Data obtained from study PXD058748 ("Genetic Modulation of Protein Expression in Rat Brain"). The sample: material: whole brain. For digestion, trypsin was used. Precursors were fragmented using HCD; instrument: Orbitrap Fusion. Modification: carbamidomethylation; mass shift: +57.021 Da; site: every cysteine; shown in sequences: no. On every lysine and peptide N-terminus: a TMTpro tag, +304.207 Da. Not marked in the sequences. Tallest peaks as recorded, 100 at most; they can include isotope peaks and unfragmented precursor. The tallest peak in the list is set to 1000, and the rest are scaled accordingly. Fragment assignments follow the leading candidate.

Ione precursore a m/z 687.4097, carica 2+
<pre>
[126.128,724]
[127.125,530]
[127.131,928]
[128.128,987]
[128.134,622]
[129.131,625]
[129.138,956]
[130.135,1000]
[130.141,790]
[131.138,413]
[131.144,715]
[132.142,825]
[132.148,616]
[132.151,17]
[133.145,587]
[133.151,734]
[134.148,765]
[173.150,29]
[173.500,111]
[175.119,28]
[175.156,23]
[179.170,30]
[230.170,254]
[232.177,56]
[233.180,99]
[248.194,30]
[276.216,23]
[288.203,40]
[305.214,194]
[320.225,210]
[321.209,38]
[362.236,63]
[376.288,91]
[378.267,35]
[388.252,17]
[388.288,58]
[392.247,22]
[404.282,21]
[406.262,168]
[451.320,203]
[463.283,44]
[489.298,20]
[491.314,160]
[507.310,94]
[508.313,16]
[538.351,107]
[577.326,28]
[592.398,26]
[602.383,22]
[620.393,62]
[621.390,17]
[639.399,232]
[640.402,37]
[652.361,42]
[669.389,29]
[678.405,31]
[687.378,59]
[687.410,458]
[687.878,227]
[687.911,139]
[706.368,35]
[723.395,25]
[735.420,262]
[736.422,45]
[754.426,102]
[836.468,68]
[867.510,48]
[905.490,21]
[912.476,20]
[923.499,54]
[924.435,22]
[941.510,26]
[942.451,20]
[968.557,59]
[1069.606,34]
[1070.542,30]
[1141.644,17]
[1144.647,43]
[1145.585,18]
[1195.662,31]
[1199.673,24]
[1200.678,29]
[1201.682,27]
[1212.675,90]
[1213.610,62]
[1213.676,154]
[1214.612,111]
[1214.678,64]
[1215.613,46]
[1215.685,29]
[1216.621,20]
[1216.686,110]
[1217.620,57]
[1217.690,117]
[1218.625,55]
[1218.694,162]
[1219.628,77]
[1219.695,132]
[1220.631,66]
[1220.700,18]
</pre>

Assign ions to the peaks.
451.320 [y1 +K], 538.351 [y2 +S], 639.399 [y3 +T], 754.426 [y4 +D], 867.510 [y5 +L], 968.557 [y6 +T], 406.262 [b1 +T], 507.310 [b2 +T], 620.393 [b3 +L], 735.420 [b4 +D], 836.468 [b5 +T], 923.499 [b6 +S], 621.390 [y3-H2O], 489.298 [b2-H2O], 602.383 [b3-H2O], 905.490 [b6-H2O], 378.267 [a1], 592.398 [a3], 678.405 [precursor-H2O(2+)], 687.410 [precursor(2+)], 305.214 [intact tag], 126.128 [reporter ion], 127.125 [reporter ion], 127.131 [reporter ion], 128.128 [reporter ion], 128.134 [reporter ion], 129.131 [reporter ion], 129.138 [reporter ion], 130.135 [reporter ion], 130.141 [reporter ion], 131.138 [reporter ion], 131.144 [reporter ion], 132.142 [reporter ion], 132.148 [reporter ion], 132.151 [reporter ion], 133.145 [reporter ion], 133.151 [reporter ion], 134.148 [reporter ion], 508.313 [b2 M+1], 640.402 [y3 M+1], 687.911 [precursor(2+) M+1], 736.422 [b4 M+1]

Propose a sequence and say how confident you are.
#1 TTLDTSK - secure, 99%